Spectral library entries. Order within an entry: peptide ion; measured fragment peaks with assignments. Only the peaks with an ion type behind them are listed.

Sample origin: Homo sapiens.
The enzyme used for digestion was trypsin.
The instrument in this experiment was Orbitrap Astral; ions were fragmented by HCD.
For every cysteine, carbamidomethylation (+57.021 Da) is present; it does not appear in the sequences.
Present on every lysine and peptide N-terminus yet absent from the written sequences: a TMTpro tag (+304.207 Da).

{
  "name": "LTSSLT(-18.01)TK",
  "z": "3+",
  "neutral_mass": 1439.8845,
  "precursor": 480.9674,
  "mz_values": [305.215, 309.200, 418.262, 418.298, 451.318, 519.344, 552.365, 588.370, 606.376, 617.392, 675.404, 693.412, 806.493, 835.520],
  "intensity_values": [352, 619, 155, 999, 738, 142, 201, 336, 559, 885, 635, 752, 201, 106],
  "assignment": ["tag ion", "y3-H2O 2+", "y5 2+", "b1", "y1", "b2", "y2", "b3-H2O", "b3", "y3-H2O", "b4-H2O", "b4", "b5", "y5"]
}
Match confidence: 85%

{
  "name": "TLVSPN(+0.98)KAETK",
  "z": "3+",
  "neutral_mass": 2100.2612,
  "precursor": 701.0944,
  "mz_values": [305.213, 406.260, 451.319, 519.344, 552.366, 590.419, 592.875, 618.413, 645.387, 650.389, 675.414, 681.415, 698.915, 705.444, 734.436, 742.433, 752.447, 775.458, 791.972, 848.505, 917.522, 1184.751, 1396.832, 1483.867],
  "intensity_values": [472, 974, 546, 640, 605, 312, 927, 999, 183, 185, 616, 556, 609, 466, 172, 682, 438, 297, 182, 197, 416, 226, 287, 196],
  "assignment": ["tag ion", "b1", "y1", "b2", "y2", "a3", "y5 2+", "b3", "PN(+0.98)K internal", "y6 2+", "b7 2+", "y3", "y7 2+", "b4", "y4-H2O", "y8 2+", "y4", "b9 2+", "y9 2+", "y10 2+", "b6", "y5", "y7", "y8"]
}
Match confidence: 99%

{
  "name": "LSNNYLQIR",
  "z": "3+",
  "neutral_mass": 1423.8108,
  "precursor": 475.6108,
  "mz_values": [136.075, 158.092, 175.118, 288.202, 305.214, 390.305, 398.251, 416.259, 418.298, 487.317, 505.328, 529.344, 601.359, 619.369, 692.406, 705.420, 716.385, 733.412, 789.422],
  "intensity_values": [655, 129, 262, 142, 271, 72, 91, 634, 847, 75, 151, 999, 56, 347, 137, 56, 131, 230, 125],
  "assignment": ["imm Y", "y1-NH3", "y1", "y2", "tag ion", "a1", "y3-H2O", "y3", "b1", "b2-H2O", "b2", "y4", "b3-H2O", "b3", "y5", "a4", "b4-NH3", "b4", "y6-NH3"]
}
Match confidence: 99%